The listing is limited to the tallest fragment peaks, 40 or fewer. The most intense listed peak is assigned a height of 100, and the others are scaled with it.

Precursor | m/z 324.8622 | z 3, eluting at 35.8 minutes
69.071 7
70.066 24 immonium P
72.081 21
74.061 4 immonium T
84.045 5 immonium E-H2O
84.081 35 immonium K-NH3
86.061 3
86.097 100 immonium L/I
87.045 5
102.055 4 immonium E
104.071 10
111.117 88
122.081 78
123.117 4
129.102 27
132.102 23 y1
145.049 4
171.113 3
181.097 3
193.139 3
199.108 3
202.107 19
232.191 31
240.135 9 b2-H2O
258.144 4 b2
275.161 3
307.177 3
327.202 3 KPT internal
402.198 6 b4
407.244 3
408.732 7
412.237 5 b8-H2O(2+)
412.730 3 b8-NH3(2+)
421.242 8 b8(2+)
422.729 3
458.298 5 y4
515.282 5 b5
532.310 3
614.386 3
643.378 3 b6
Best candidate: KESGLKPTL
Est. probability: 0.99
Modified residues: none
Chemical formula: C43H77N11O14
Precursor error: -0.4 ppm
Intensity explained: 42%
From protein: Zinc finger protein 106 (ZNF106, Q9H2Y7)
Neutral mass: 971.565 Da

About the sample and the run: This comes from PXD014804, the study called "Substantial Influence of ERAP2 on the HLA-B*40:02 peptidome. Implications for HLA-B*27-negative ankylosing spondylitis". Organism(s): Homo sapiens. Sample conditions: strain: HMy2.C1R transfected with HLA-B*40:02; material: B lymphoblastoid cells; extract: HLA class I-bound peptides (W6/32 immunoaffinity, acid elution). Keep in mind that nobody digested this sample with a protease before measuring it. Spectra were recorded on Q Exactive using HCD fragmentation.